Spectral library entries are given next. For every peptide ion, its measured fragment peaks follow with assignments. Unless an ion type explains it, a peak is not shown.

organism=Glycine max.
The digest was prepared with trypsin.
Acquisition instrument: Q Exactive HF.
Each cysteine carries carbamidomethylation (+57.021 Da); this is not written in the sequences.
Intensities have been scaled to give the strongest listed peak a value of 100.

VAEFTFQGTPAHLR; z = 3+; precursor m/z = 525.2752
-----
110.0716 <8.89%> [H immonium]
120.0808 <85.25%> [F immonium]
143.1177 <73.49%> [a(2)]
171.1125 <55.66%> [b(2)]
173.0918 <9.84%> [int AE-CO]
175.1188 <22.72%> [y(1)]
186.0881 <4.89%> [int QG]
201.0865 <24.43%> [int AE]
221.1282 <39.55%> [int FT-CO]
231.1125 <25.10%> [int FT-H2O]
249.1228 <40.72%> [int FT]
259.1074 <14.18%> [int EF-H2O]
276.1317 <15.36%> [int FQ]
277.1160 <10.44%> [int EF]
288.2033 <11.35%> [y(2)]
297.1795 <6.09%> [y(5)(2+)]
300.1552 <13.39%> [b(3)]
306.1561 <6.49%> [int PAH]
333.1568 <4.43%> [int FQG]
348.1556 <6.41%> [int AEF]
377.1817 <5.43%> [int TFQ]
408.2370 <4.58%> [y(3)-NH3]
425.2620 <15.01%> [y(3)]
431.7321 <4.67%> [y(8)-NH3(2+)]
434.2050 <4.37%> [int TFQG]
449.2032 <5.56%> [int AEFT]
576.3253 <9.61%> [y(5)-NH3]
593.3503 <100.00%> [y(5)]
694.3992 <11.40%> [y(6)]
733.4097 <9.63%> [y(7)-H2O]
751.4193 <81.20%> [y(7)]
861.4650 <5.55%> [y(8)-H2O]
862.4581 <14.61%> [y(8)-NH3]
879.4795 <38.79%> [y(8)]
1026.5464 <21.31%> [y(9)]
1127.5905 <8.31%> [y(10)]
-----
Match probability: 99%

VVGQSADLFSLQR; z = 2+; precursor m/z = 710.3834
-----
101.0714 <29.00%> [Q immonium]
120.0811 <28.71%> [F immonium]
129.1021 <18.76%> [int VG-CO]
157.0977 <2.54%> [int VG]
158.0930 <2.91%> [y(1)-NH3]
171.1492 <100.00%> [a(2)]
173.1285 <2.66%> [int SL-CO]
175.1190 <28.59%> [y(1)]
186.0872 <22.03%> [int GQ]
199.1440 <49.88%> [b(2)]
201.1231 <6.90%> [int SL]
216.0988 <2.52%> [int QS]
242.1496 <3.65%> [int LQ]
255.1086 <3.49%> [int GQS-H2O]
273.1190 <4.06%> [int GQS]
285.1563 <8.32%> [int VGQ]
303.1762 <7.26%> [y(2)]
416.2616 <3.54%> [y(3)]
503.2936 <23.36%> [y(4)]
650.3624 <26.54%> [y(5)]
763.4460 <28.81%> [y(6)]
878.4717 <24.85%> [y(7)]
949.5104 <26.20%> [y(8)]
1036.5413 <46.95%> [y(9)]
1164.6021 <2.62%> [y(10)]
1221.6226 <54.20%> [y(11)]
-----
Match probability: 99%

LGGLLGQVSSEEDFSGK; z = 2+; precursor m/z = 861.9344
-----
120.0802 <13.50%> [F immonium]
129.1024 <14.90%> [y(1)-H2O]
143.1172 <11.86%> [a(2)]
147.1119 <12.67%> [y(1)]
171.1128 <18.08%> [b(2)]
200.1389 <5.06%> [a(3)]
204.1345 <20.97%> [y(2)]
228.1340 <100.00%> [b(3)]
285.1555 <8.57%> [int GQV]
291.1654 <25.83%> [y(3)]
299.1712 <13.23%> [int LGQ]
313.2226 <75.78%> [a(4)]
341.2177 <58.69%> [b(4)]
398.2411 <12.30%> [int LGQV]
438.2367 <23.32%> [y(4)]
553.2607 <19.23%> [y(5)]
682.3080 <17.97%> [y(6)]
811.3383 <8.35%> [y(7)]
898.3707 <16.28%> [y(8)]
985.4108 <53.47%> [y(9)]
1084.4779 <32.59%> [y(10)]
1269.5555 <54.20%> [y(12)]
1382.6431 <17.27%> [y(13)]
-----
Match probability: 99%